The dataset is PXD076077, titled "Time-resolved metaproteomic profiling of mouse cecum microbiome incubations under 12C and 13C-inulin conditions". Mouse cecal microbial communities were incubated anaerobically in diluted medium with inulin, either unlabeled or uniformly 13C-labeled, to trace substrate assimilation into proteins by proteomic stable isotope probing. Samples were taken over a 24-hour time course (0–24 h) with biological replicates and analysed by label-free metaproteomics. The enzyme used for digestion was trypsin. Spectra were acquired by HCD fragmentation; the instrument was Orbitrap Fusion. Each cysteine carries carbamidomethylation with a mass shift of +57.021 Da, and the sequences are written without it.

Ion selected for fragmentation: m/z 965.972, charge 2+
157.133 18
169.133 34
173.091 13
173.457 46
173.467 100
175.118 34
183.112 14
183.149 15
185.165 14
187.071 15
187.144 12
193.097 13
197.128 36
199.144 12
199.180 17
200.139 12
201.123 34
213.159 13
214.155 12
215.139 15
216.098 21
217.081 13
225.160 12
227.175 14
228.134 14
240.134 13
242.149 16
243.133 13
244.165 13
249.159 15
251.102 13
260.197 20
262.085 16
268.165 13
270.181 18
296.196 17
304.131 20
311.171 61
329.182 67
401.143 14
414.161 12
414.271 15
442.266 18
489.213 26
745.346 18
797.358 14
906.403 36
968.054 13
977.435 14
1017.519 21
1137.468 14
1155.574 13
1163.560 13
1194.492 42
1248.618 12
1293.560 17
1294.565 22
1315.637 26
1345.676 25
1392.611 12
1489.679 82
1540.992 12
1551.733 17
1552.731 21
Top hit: ISQLPVVGCAPEWMSEK
Assignment confidence: 99%
Molecular formula: C85H135N21O26S2; Calculated mass: 1929.9329 Da; Intensity explained: 36%; Bonds covered: 8 of 16; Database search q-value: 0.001; Measured neutral mass: 1929.929 Da; Specificity: one end was not made by the enzyme; Order taken from the database: I1-S2, P5-V6, P11-K17
Labelled peaks:
183.112 → b2-H2O+
201.123 → b2+
296.196 → internal PVV
311.171 → b3-H2O+
329.182 → b3+
414.271 → a4+
442.266 → b4+
745.346 → y13++
906.403 → y7+
977.435 → y8+
1137.468 → y9+
1194.492 → y10+
1293.560 → y11+
1294.565 → y11+ iso1
1489.679 → y13+
1551.733 → b14-NH3+
1552.731 → b14-NH3+ iso1